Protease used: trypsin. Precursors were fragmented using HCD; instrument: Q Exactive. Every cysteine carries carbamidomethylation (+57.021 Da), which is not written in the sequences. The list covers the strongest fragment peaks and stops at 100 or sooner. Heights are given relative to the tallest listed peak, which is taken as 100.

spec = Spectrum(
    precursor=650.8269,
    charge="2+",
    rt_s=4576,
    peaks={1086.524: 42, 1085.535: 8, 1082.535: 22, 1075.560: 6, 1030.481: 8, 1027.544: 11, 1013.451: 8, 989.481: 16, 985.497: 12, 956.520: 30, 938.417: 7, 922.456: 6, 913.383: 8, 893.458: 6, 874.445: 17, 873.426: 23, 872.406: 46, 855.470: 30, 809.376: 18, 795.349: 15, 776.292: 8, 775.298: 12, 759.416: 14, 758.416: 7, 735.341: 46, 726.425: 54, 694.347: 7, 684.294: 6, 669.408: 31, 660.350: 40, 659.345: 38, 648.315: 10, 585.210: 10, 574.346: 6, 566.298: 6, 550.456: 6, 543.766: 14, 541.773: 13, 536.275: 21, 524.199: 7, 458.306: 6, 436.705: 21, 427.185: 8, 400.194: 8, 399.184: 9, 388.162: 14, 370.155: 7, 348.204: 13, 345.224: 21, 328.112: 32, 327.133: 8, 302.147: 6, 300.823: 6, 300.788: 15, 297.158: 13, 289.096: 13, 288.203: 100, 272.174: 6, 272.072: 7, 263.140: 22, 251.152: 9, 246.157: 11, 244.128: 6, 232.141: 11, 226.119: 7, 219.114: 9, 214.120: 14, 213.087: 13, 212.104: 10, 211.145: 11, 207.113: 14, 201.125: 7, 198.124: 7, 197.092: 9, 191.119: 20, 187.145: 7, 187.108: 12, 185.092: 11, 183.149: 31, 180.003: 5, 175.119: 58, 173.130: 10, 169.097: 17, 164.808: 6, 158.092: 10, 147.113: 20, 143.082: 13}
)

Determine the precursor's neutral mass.
That works out to 1299.639 Da: (m/z − 1.00728) × 2.

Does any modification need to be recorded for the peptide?
None.

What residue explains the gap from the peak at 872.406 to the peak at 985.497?
The step is 113.091; leucine or isoleucine (L/I) has residue mass 113.084 and matches it.

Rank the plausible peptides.
FAPLHSMNDLR
Posterior probability: 99%
Alternative assignments: nothing close

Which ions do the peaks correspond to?
288.203: y_2; 175.119: y_1; 735.341: y_6; 872.406: y_7; 1082.535: y_9; 436.705: y_7^2; 191.119: a_2; 541.773: y_9^2; 348.204: int. PLH; 985.497: y_8; 158.092: y_1-NH3; 648.315: y_5; 219.114: b_2; 1013.451: b_9
Likely also present: AADKDNCFATEGPNLVAR, 3+, precursor 650.31. Ions: 143.082: b_2; 246.157: y_2; 345.224: y_3; 458.306: y_4; 669.408: y_6; 726.425: y_7; 775.298: b_7; 855.470: y_8; 956.520: y_9